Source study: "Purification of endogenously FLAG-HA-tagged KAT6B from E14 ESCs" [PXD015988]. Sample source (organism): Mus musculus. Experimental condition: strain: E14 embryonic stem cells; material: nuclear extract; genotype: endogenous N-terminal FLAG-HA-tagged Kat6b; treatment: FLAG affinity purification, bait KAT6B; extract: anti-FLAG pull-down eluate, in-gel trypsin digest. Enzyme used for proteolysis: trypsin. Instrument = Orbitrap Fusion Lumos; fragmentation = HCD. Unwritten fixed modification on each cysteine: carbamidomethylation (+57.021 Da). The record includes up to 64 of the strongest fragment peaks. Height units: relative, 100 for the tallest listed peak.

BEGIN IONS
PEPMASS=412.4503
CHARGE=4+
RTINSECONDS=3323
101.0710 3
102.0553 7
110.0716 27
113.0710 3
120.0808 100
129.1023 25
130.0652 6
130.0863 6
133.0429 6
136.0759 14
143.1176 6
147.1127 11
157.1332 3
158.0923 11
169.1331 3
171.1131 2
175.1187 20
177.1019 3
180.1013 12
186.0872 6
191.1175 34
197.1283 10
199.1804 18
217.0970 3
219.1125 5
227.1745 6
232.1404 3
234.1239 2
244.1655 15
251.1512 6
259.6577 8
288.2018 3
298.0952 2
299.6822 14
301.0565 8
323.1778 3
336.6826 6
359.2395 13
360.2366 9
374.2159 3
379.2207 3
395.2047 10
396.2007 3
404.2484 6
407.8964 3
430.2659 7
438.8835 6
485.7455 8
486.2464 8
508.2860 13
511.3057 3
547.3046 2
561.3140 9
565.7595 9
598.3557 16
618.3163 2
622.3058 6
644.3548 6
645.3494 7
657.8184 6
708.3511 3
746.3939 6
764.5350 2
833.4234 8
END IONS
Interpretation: AFNALCHSTHLYGR, probability 99%
Chemical formula: C72H107N23O20S | Theoretical neutral mass: 1645.7783 Da | Precursor mass error: -3.8 ppm | Intensity explained: 54% | Backbone bonds with an ion: 12 of 13 | Protein's organism: Mus musculus | Precursor neutral mass: 1645.772 Da
Peaks accounted for:
ion	m/z
y1	175.1187
y2	232.1404
y3	395.2047
y4	508.2860
y5	645.3494
y5++	323.1778
y6	746.3939
y7	833.4234
y8++	485.7455
y9++	565.7595
y10++	622.3058
y11++	657.8184
y11+++	438.8835
b2	219.1125
y1-NH3	158.0923
a2	191.1175
internal NA	186.0872
internal HL	251.1512
internal CH	298.0952
imm. H	110.0716
imm. F	120.0808
imm. C(cam)	133.0429
imm. Y	136.0759
y8++ isotope	486.2464